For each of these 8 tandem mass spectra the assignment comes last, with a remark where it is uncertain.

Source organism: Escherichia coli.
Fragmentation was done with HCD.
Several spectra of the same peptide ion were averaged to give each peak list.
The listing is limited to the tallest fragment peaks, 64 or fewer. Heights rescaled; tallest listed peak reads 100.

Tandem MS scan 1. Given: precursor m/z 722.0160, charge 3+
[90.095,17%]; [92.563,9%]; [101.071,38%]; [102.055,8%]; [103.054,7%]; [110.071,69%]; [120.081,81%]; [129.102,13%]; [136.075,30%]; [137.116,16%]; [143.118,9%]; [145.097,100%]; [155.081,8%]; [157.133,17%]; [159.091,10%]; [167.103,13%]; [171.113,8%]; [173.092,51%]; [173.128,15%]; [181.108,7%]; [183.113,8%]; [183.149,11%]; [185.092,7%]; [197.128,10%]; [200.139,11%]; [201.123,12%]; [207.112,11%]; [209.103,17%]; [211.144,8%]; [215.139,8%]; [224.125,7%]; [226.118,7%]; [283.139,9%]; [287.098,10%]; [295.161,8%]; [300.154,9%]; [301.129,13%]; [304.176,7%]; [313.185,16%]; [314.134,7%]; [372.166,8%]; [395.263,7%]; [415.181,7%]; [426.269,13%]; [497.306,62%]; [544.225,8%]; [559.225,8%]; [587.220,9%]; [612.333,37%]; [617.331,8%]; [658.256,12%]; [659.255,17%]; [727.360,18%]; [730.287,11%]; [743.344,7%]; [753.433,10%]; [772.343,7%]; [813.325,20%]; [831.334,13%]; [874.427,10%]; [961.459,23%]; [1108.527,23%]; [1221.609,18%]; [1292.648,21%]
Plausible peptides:
* TALGNDYHALFSFDDALAGR[+10.0083] (very high)
Monoisotopic mass: 2163.0261 Da
What each peak is:
- 313.185: y3
- 426.269: y4
- 497.306: y5
- 612.333: y6
- 727.360: y7
- 874.427: y8
- 961.459: y9
- 1108.527: y10
- 1221.609: y11
- 1292.648: y12
- 173.092: b2
- 155.081: b2-H2O
- 145.097: a2
- 143.118: int. LG-CO
- 171.113: int. LG
- 181.108: int. HA-CO
- 209.103: int. HA
- 287.098: int. GND
- 300.154: int. DAL
- 301.129: int. YH
- 372.166: int. YHA
- 415.181: int. DDAL
- 110.071: immonium H
- 120.081: immonium F
- 136.075: immonium Y

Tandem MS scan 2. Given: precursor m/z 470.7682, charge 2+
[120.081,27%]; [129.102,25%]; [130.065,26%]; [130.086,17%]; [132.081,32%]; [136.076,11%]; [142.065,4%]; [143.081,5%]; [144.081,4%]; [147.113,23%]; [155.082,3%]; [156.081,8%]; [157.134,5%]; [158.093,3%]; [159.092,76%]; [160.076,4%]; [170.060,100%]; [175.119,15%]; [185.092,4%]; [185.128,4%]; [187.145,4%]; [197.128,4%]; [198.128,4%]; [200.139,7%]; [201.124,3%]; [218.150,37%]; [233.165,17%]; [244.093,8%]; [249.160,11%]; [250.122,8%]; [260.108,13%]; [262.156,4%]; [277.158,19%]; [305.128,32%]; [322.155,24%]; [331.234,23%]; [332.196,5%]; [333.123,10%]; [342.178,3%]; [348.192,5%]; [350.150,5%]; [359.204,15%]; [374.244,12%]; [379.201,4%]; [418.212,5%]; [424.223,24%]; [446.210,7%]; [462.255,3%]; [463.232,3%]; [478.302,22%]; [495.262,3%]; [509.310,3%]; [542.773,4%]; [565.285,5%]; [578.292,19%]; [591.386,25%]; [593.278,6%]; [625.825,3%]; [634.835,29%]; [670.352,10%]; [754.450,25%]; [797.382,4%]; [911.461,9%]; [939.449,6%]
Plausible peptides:
* WYLFLAK (very high)
Monoisotopic mass: 939.5218 Da
What each peak is:
- 147.113: y1
- 218.150: y2
- 331.234: y3
- 478.302: y4
- 591.386: y5
- 754.450: y6
- 350.150: b2
- 463.232: b3
- 129.102: y1-H2O
- 130.086: y1-NH3
- 200.139: y2-H2O
- 201.124: y2-NH3
- 322.155: a2
- 462.255: precursor-NH3 2+
- 332.196: int. FLA
- 374.244: int. LFL
- 424.223: int. YLF
- 120.081: immonium F
- 136.076: immonium Y
- 159.092: immonium W

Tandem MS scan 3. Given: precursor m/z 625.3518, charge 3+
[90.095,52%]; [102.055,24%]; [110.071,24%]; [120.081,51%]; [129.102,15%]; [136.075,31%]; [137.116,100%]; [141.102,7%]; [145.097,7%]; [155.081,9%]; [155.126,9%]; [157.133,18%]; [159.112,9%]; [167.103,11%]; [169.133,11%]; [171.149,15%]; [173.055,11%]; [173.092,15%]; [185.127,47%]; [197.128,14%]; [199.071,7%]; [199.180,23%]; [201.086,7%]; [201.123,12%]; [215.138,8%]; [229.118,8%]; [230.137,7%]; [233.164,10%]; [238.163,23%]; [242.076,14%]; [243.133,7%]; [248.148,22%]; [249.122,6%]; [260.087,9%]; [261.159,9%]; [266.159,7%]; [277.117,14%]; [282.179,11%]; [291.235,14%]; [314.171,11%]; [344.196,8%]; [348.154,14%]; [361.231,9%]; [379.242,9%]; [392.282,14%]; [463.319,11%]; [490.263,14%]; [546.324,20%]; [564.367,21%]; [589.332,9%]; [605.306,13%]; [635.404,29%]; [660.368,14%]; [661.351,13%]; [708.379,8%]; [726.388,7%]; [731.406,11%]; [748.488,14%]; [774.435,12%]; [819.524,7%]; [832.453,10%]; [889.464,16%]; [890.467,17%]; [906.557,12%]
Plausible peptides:
* LLILGSGPAGYTAAVYAAR[+10.0083] (high)
Monoisotopic mass: 1873.0337 Da
What each peak is:
- 185.127: y1
- 490.263: y4
- 589.332: y5
- 660.368: y6
- 731.406: y7
- 832.453: y8
- 199.180: a2
- 136.075: immonium Y

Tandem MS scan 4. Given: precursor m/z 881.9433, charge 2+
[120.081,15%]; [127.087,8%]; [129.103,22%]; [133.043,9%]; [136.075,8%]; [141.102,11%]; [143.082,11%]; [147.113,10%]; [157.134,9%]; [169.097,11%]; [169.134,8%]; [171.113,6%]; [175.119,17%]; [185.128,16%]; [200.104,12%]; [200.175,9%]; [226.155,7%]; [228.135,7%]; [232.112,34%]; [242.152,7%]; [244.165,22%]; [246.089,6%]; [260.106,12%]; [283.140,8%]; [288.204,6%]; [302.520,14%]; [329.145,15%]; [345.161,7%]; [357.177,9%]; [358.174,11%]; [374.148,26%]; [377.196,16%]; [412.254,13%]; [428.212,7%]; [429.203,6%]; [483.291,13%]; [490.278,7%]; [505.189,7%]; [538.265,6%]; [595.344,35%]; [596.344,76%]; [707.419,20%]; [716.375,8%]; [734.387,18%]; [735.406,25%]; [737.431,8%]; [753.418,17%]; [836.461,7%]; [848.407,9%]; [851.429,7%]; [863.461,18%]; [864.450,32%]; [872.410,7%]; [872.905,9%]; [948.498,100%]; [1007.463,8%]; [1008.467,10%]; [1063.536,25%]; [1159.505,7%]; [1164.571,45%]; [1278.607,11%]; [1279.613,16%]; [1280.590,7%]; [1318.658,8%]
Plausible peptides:
* AAVDAK[+43.0058]TDPDFVIMAR (very high)
Monoisotopic mass: 1761.8720 Da
What each peak is:
- 175.119: y1
- 377.196: y3
- 490.278: y4
- 948.498: y8
- 1063.536: y9
- 1164.571: y10
- 143.082: b2
- 242.152: b3
- 357.177: b4
- 428.212: b5
- 1318.658: y11-NH3
- 358.174: int. DAK[+43.0058]
- 120.081: immonium F

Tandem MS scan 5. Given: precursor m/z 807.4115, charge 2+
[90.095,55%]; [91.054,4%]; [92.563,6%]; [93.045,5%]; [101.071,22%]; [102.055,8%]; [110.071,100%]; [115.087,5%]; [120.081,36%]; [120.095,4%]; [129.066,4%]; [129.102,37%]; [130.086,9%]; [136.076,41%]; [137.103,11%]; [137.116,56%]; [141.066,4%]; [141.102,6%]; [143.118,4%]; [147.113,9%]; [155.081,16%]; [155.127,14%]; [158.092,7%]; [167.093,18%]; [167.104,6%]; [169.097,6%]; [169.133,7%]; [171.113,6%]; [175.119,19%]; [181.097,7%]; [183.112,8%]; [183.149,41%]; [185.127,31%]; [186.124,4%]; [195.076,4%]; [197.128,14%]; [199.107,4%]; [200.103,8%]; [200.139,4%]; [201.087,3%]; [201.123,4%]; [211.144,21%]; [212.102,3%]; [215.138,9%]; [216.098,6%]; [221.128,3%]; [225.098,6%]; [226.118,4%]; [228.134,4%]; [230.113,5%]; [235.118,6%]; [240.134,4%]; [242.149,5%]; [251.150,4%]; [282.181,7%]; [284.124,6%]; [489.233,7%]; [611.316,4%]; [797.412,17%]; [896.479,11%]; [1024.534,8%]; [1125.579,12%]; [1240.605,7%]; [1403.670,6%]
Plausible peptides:
* PLYDTQVSVSHTTR[+10.0083] (very high)
Monoisotopic mass: 1612.8085 Da
What each peak is:
- 185.127: y1
- 611.316: y5
- 797.412: y7
- 896.479: y8
- 1024.534: y9
- 1125.579: y10
- 1240.605: y11
- 1403.670: y12
- 211.144: b2
- 489.233: b4
- 183.149: a2
- 101.071: immonium Q
- 110.071: immonium H
- 136.076: immonium Y

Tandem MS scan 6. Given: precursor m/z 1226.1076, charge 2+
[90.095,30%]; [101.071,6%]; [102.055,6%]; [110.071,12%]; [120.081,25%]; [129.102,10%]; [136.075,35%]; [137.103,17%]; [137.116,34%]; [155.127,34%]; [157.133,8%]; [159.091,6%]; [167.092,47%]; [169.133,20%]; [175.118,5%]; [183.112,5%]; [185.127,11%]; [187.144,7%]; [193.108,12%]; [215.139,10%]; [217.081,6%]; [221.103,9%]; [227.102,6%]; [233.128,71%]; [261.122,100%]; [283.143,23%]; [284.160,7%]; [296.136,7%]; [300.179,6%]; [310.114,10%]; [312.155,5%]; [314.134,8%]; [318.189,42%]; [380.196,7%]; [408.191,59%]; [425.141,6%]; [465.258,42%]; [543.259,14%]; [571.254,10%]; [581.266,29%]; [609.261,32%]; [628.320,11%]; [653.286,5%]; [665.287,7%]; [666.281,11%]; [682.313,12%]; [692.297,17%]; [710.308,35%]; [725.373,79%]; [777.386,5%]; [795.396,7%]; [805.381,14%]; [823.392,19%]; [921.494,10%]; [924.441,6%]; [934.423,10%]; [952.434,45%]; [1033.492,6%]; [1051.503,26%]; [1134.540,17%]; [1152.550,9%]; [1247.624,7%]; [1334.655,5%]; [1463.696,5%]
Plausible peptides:
* AIDDH[+57.0215]TLEVTLSE[+57.0215]PVPYFYK (low)
* AIDDH[+57.0215]TLEVTLSEPVPYFYK[+57.0215] (very low)
* AIDD[+57.0215]HTLEVTLSE[+57.0215]PVPYFYK (very low)
* AID[+57.0215]DHTLEVTLSE[+57.0215]PVPYFYK (very low)
Localization is not certain.
What each peak is (top candidate):
- 185.127: b2
- 609.261: b5
- 710.308: b6
- 823.392: b7
- 952.434: b8
- 1051.503: b9
- 1152.550: b10
- 129.102: y1-H2O
- 692.297: b6-H2O
- 805.381: b7-H2O
- 934.423: b8-H2O
- 1033.492: b9-H2O
- 1134.540: b10-H2O
- 1247.624: b11-H2O
- 1334.655: b12-H2O
- 157.133: a2
- 581.266: a5
- 682.313: a6
- 795.396: a7
- 924.441: a8
- 408.191: int. PYF
- 425.141: int. DDH[+57.0215]
- 571.254: int. PYFY
- 102.055: immonium E
- 110.071: immonium H
- 120.081: immonium F
- 136.075: immonium Y

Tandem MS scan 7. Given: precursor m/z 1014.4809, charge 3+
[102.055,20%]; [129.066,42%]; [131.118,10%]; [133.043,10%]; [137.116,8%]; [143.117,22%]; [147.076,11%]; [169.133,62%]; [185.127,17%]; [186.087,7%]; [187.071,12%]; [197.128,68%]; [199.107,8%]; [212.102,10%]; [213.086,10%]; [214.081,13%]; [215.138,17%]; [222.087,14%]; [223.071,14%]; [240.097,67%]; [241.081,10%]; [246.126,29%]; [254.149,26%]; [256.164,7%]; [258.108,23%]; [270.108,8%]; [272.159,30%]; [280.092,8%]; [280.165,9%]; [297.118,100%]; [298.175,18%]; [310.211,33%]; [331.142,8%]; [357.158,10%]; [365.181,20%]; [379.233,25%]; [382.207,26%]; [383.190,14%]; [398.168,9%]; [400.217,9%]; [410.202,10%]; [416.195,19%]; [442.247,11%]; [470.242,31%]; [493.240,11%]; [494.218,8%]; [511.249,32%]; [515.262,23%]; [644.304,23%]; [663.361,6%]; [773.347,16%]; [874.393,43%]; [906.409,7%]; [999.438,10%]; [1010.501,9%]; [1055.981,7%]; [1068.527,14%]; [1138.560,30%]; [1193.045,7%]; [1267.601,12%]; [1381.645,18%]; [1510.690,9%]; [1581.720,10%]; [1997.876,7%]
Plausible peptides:
* EQGLTPVLC[+57.0215]IGETEAENEAGK[+8.0142]TEEVCAR (low)
* EQYGDDQVKVYKSSFTAM[+15.9949]YTAVTTHR (very low)
More than one peptide fits the precursor and some of the fragments.
What each peak is (top candidate):
- 258.108: b2
- 240.097: b2-H2O
- 241.081: b2-NH3
- 297.118: b3-H2O
- 410.202: b4-H2O
- 511.249: b5-H2O
- 1381.645: b13-NH3
- 1510.690: b14-NH3
- 1581.720: b15-NH3
- 102.055: a1
- 254.149: int. GLT-H2O
- 272.159: int. GLT
- 280.165: int. TPV-H2O
- 298.175: int. TPV
- 310.211: int. PVL
- 331.142: int. C[+57.0215]IG
- 400.217: int. QGLT
- 470.242: int. PVLC[+57.0215]
- 133.043: immonium C(cam)

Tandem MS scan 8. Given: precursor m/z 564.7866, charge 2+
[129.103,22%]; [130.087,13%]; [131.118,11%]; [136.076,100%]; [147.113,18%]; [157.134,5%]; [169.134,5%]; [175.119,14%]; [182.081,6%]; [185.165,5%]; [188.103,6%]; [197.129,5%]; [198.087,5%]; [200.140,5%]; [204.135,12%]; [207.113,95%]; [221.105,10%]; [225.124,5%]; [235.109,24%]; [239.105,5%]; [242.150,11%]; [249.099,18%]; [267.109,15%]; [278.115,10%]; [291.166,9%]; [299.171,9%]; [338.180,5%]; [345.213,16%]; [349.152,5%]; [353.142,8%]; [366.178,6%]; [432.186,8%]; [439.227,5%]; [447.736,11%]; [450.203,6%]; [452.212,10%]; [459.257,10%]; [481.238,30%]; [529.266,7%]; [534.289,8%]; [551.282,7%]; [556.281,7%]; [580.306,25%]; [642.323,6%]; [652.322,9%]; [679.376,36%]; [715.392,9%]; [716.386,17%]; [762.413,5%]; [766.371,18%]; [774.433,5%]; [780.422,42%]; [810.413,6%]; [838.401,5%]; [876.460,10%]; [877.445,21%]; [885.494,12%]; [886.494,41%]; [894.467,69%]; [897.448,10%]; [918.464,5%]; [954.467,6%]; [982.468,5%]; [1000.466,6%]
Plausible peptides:
* AYNTVVPASGK with a sodium ion in place of a proton (+21.982 Da); the site is not settled (very high)
What each peak is:
- 481.238: y5
- 580.306: y6
- 679.376: y7
- 780.422: y8
- 894.467: y9
- 447.736: y9 2+
- 529.266: y10 2+
- 235.109: b2
- 349.152: b3
- 450.203: b4
- 366.178: y4-H2O
- 762.413: y8-H2O
- 876.460: y9-H2O
- 877.445: y9-NH3
- 439.227: y9-NH3 2+
- 432.186: b4-H2O
- 207.113: a2
- 169.134: int. VP-CO
- 197.129: int. VP
- 278.115: int. YN
- 136.076: immonium Y